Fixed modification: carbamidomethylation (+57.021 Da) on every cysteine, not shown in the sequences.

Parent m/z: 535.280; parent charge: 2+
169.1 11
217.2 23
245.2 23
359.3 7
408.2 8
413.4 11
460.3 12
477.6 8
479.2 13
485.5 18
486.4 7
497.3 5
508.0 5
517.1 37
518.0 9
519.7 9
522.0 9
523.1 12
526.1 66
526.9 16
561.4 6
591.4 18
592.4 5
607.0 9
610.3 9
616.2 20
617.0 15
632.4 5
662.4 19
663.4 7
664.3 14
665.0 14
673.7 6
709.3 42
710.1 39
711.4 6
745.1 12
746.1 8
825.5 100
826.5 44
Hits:
1) IMYAMTAIR (99%)
Calculated monoisotopic mass: 1068.5460 Da; Measured neutral mass: 1068.545 Da
Ion assignments: a_2 at 217.2, b_2 at 245.2, y_3 at 359.3, b_3 at 408.2, y_7(2+) at 413.4, y_4 at 460.3, b_4 or y_8(2+) at 479.2, precursor-H2O(2+) at 526.1, y_5 at 591.4, b_5 at 610.3, y_6 at 662.4, y_6 iso1 at 663.4, b_6 at 711.4, y_7 at 825.5, y_7 iso1 at 826.5

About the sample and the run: Organism of origin: Chlamydomonas reinhardtii. The sample: run type: fraction series; strain: UTEX 2337 (cell wall-less); material: whole cells; extract: nuclear extract (CelLytic PN kit); method: size exclusion fractionation (BioSep-SEC-s4000), Orbitrap Fusion; fraction: 27. Enzyme used for proteolysis: trypsin. Fragment tolerance: 0.5 m/z.